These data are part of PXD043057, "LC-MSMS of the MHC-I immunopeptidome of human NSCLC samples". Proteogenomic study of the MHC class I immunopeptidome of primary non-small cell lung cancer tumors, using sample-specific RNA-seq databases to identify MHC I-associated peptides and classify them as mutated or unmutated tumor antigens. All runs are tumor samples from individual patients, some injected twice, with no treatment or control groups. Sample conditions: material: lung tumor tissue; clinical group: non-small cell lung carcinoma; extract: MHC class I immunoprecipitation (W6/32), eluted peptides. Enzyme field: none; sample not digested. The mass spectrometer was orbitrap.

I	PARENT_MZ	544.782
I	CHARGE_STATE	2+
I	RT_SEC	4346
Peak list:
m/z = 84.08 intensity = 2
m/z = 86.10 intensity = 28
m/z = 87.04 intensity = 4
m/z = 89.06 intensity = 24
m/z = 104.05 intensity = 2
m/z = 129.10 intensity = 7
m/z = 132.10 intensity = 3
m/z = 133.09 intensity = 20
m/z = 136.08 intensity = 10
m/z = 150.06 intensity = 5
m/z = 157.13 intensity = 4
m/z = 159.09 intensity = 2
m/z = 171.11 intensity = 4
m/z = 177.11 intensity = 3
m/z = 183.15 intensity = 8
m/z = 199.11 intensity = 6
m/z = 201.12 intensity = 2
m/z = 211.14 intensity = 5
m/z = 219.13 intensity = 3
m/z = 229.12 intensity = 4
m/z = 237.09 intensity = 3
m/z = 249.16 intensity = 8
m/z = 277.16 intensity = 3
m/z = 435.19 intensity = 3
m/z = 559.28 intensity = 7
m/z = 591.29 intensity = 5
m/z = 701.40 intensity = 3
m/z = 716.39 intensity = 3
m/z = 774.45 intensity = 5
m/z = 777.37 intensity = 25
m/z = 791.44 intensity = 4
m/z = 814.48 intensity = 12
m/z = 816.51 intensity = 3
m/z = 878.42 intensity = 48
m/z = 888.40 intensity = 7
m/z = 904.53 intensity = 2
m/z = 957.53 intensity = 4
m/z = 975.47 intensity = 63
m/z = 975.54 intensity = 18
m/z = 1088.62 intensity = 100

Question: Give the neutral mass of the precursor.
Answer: The calculation (m/z − 1.00728) × 2 returns 1087.549 Da.

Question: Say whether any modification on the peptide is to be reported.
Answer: Nope.

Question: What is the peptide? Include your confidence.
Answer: LPTWRPTSM - 99%

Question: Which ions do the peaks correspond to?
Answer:
86.10 imm. L/I
104.05 imm. M
150.06 y1
159.09 imm. W
171.11 internal-PT-CO
183.15 a2
199.11 internal-PT
211.14 b2
237.09 y2
435.19 y4
591.29 y5
777.37 y6
878.42 y7
975.47 y8